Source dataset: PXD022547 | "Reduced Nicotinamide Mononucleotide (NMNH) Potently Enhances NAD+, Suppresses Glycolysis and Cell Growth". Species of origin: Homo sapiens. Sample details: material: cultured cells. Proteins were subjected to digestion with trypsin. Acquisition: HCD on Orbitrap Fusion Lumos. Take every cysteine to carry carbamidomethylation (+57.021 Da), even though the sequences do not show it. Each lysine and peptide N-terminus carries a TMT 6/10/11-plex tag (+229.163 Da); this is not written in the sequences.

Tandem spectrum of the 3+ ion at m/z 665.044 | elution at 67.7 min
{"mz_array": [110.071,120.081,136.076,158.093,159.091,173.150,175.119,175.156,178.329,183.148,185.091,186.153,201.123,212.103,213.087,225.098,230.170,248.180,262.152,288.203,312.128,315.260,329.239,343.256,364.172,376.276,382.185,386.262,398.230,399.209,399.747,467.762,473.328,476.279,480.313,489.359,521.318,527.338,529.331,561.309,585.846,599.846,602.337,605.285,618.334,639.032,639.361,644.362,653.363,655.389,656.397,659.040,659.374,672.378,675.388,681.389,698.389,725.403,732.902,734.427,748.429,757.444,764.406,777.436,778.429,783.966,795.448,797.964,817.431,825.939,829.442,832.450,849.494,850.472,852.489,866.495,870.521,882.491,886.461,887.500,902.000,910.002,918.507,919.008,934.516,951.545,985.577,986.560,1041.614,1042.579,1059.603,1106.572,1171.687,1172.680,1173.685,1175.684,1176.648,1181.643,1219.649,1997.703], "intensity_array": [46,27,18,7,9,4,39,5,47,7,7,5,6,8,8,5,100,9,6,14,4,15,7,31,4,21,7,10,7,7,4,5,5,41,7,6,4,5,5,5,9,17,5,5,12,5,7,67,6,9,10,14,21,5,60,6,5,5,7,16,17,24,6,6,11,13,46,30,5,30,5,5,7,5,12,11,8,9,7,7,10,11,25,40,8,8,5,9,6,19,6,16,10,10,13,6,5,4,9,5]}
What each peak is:
175.119,y1 +R
262.152,y2 +S
399.209,y3 +H
698.389,y6 +SLV
795.448,y7 +P
398.230,y7^2
951.545,y8 +R
476.279,y8^2
675.388,y12^2
732.902,y13^2 +D
825.939,y14^2 +W
343.256,b1 +I
529.331,b2 +W
644.362,b3 +D
757.444,b4 +I
870.521,b5 +L
1042.579,b7 +GD
599.846,b8^2 +R
748.429,b11^2 +PSL
797.964,b12^2 +V
866.495,b13^2 +H
910.002,b14^2 +S
158.093,y1-NH3
382.185,y3-NH3
777.436,y7-H2O
778.429,y7-NH3
934.516,y8-NH3
467.762,y8-NH3^2
1106.572,y10-NH3
1219.649,y11-NH3
817.431,y14-NH3^2
1181.643,b8-NH3
639.361,b9-H2O^2
315.260,a1
659.040,precursor-H2O^3
659.374,precursor-NH3^3
185.091,internal-PS
201.123,internal-SL
225.098,internal-HS
110.071,immonium H
159.091,immonium W
230.170,tag ion
Best hit: IWDILGDRPSLVHSR (high)
PTMs: only the fixed ones
Molecular formula: C87[13C]4H146N25[15N]O24
Calculated mass: 1992.1108 Da
Share of listed intensity explained: 59%
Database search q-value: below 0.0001
Organism: Homo sapiens
Order taken from the database: G6-D7, S10-L11